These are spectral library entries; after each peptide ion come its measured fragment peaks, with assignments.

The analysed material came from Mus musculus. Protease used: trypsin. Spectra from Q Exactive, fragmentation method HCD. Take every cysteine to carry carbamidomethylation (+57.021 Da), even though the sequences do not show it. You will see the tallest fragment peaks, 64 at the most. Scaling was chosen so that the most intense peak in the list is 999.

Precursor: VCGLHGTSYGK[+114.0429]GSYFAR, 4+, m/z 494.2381
136.0756	291 <imm(Y)>;
141.1022	186;
143.1176	66;
153.1016	24;
175.1188	163 <y1>;
186.1233	33;
199.1804	129;
218.0588	53 <internal-CG>;
223.1074	58;
229.1294	28 <y2-17>;
232.1112	27 <a2>;
232.1400	56;
243.0798	33;
243.1449	27;
246.1558	97 <y2>;
260.1065	78 <b2>;
300.1664	57 <internal-GK[+114.0429]>;
308.1714	31 <internal-GLH>;
331.1414	24 <internal-CGL>;
393.2248	252 <y3>;
440.2087	30;
443.2333	63;
468.2030	76 <internal-CGLH>;
471.7438	93 <y7^2+>;
477.5637	56;
500.2553	32 <y8^2+>;
525.2365	29;
534.2662	59;
539.2673	25 <y4-17>;
547.2720	26;
553.2708	26 <y14^3+>;
556.2883	262 <y4>;
581.6094	28;
581.9379	57;
587.6112	159;
589.2882	74;
601.2822	24;
606.6173	54;
619.6172	26;
620.2830	57;
625.3081	27 <y10^2+>;
625.9581	30;
626.2781	65;
643.3203	290 <y5>;
647.3100	35;
675.8278	25 <y11^2+>;
682.3282	84 <y6-18>;
683.3195	29 <y6-17>;
695.3077	28;
700.3407	999 <y6>;
713.3044	54;
715.8474	58;
716.3378	26;
717.3470	52;
773.3557	29;
790.3846	89;
812.3703	28 <b8>;
858.3544	31;
876.3642	66;
933.3860	104;
942.4751	28 <y7>;
950.4131	169;
999.4994	73 <y8>;
1049.4839	27
Confidence in the match: very high

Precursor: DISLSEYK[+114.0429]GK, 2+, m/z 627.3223
110.0715	82;
120.0809	36;
129.1022	34 <y1-18>;
136.0758	22 <imm(Y)>;
141.1016	25;
147.1139	18 <y1>;
173.1284	211;
183.1121	18;
201.1231	999 <a2>;
204.1339	60 <y2>;
217.0807	18 <internal-SE>;
229.1179	290 <b2>;
234.1680	17;
271.1420	21;
288.1562	21 <a3>;
298.1393	227 <b3-18>;
316.1499	165 <b3>;
446.2708	128 <y3>;
546.2706	22;
609.3372	156 <y4>;
622.2825	26 <internal-SEYK[+114.0429]>;
731.7139	22;
738.3756	87 <y5>;
825.4076	526 <y6>;
938.4921	126 <y7>;
1025.5270	398 <y8>
Confidence in the match: very high

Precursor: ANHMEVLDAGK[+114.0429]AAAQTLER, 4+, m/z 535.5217
159.0762	121 <internal-DA-28>;
175.1190	312 <y1>;
183.1129	145;
187.0712	65 <internal-DA>;
200.1391	76;
201.1231	75 <internal-EV-28>;
229.1178	168 <internal-EV>;
243.1447	63;
260.1971	79;
269.1616	66;
271.1396	148 <internal-AAQ>;
293.1121	89;
299.0610	67;
300.1673	117 <internal-GK[+114.0429]>;
304.1612	243 <y2>;
305.1351	67 <b3-18>;
314.1824	81 <internal-K[+114.0429]A>;
314.6742	87 <y5-18^2+>;
323.1466	291 <b3>;
327.6550	159;
356.2289	85;
371.2033	279 <internal-AGK[+114.0429]>;
384.1985	67;
417.2457	282 <y3>;
442.2409	187 <internal-AGK[+114.0429]A>;
454.1853	156 <b4>;
486.2303	95 <internal-DAGK[+114.0429]>;
502.3349	315;
513.2788	185;
518.2934	712 <y4>;
551.3078	108 <y9^2+>;
557.2696	82;
566.2045	106 <b5-17>;
579.8151	166 <y10^2+>;
582.2909	159;
583.2277	748 <b5>;
584.3196	65;
600.2992	126;
602.1561	69;
615.3326	81 <y11^2+>;
615.4202	409;
628.3369	116 <y5-18>;
629.3233	166 <y5-17>;
646.3519	314 <y5>;
654.3038	143 <a6>;
665.2701	138 <b6-17>;
672.8444	93 <y12^2+>;
682.2962	999 <b6>;
696.3112	73;
699.3764	104 <y6-18>;
700.3671	98 <y6-17>;
714.4871	323;
717.3898	410 <y6>;
745.3512	64;
770.4198	104 <y7-18>;
771.4077	85;
788.4268	594 <y7>;
795.3834	116 <b7>;
841.4519	131 <y8-18>;
843.5374	193;
859.4630	937 <y8>;
874.3956	78;
892.4056	65 <b8-18>;
910.4121	154 <b8>
Confidence in the match: very high